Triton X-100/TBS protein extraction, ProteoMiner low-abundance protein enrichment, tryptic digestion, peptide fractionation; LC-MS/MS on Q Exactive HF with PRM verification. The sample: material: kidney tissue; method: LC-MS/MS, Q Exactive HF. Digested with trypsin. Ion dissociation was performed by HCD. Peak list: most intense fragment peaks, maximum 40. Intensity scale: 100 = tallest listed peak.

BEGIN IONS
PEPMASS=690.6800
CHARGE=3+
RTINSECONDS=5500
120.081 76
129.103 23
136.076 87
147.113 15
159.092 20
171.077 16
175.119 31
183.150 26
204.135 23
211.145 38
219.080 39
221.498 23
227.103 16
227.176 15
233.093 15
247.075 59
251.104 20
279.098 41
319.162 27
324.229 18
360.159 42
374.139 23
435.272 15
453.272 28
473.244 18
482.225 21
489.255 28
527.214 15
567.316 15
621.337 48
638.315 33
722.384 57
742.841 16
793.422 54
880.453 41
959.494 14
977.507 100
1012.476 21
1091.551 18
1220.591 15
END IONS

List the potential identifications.
- YDFTPLIENPSATGEFLR (prob. 99%)

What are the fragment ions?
[(175.119, "y1"), (435.272, "y3"), (621.337, "y5"), (722.384, "y6"), (793.422, "y7"), (880.453, "y8"), (977.507, "y9"), (489.255, "y9²⁺"), (1091.551, "y10"), (1220.591, "y11"), (279.098, "b2"), (527.214, "b4"), (959.494, "y9-H2O"), (251.104, "a2"), (183.150, "internal PL-CO"), (211.145, "internal PL"), (227.176, "internal LI"), (324.229, "internal PLI"), (453.272, "internal PLIE"), (567.316, "internal PLIEN"), (120.081, "Imm-F"), (136.076, "Imm-Y")]

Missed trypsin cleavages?
No site was missed.

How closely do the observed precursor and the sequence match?
By calculation the m/z is 690.6775, which means an error of +3.7 ppm.

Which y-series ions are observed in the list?
y1, y3, y5, y6, y7, y8, y9, y10 and y11.